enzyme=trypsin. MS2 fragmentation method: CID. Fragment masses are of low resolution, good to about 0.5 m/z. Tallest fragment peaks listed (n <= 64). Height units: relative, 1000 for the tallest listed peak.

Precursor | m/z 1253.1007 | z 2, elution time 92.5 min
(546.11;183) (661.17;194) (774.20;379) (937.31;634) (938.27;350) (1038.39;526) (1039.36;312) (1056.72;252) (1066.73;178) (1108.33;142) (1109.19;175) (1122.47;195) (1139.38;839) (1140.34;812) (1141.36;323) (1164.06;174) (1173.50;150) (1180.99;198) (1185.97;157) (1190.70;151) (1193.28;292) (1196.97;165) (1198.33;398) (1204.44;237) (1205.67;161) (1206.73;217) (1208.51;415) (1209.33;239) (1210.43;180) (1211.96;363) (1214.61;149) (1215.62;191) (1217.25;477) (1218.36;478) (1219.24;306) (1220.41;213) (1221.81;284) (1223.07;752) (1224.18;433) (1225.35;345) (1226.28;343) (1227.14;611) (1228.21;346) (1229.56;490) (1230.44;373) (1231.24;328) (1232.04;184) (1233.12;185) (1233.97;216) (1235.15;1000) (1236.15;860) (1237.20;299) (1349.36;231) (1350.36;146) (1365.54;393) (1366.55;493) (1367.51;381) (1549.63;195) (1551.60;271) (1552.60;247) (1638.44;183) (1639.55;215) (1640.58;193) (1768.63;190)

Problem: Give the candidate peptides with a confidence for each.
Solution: FNFSGNAESWLLTTYLDEELR, 99%

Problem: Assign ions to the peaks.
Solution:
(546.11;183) [y4] (661.17;194) [y5] (774.20;379) [y6] (937.31;634) [y7] (938.27;350) [y7 13C] (1038.39;526) [y8] (1039.36;312) [y8 13C] (1056.72;252) [?] (1066.73;178) [?] (1108.33;142) [?] (1109.19;175) [?] (1122.47;195) [?] (1139.38;839) [y9] (1140.34;812) [?] (1141.36;323) [?] (1164.06;174) [?] (1173.50;150) [?] (1180.99;198) [?] (1185.97;157) [?] (1190.70;151) [?] (1193.28;292) [?] (1196.97;165) [?] (1198.33;398) [?] (1204.44;237) [?] (1205.67;161) [?] (1206.73;217) [?] (1208.51;415) [?] (1209.33;239) [?] (1210.43;180) [?] (1211.96;363) [?] (1214.61;149) [?] (1215.62;191) [?] (1217.25;477) [?] (1218.36;478) [?] (1219.24;306) [?] (1220.41;213) [?] (1221.81;284) [?] (1223.07;752) [?] (1224.18;433) [?] (1225.35;345) [?] (1226.28;343) [?] (1227.14;611) [?] (1228.21;346) [?] (1229.56;490) [?] (1230.44;373) [?] (1231.24;328) [?] (1232.04;184) [?] (1233.12;185) [?] (1233.97;216) [?] (1235.15;1000) [?] (1236.15;860) [?] (1237.20;299) [?] (1349.36;231) [?] (1350.36;146) [?] (1365.54;393) [y11] (1366.55;493) [b12] (1367.51;381) [b12 13C] (1549.63;195) [?] (1551.60;271) [y12 or b14-NH3] (1552.60;247) [?] (1638.44;183) [?] (1639.55;215) [?] (1640.58;193) [?] (1768.63;190) [?]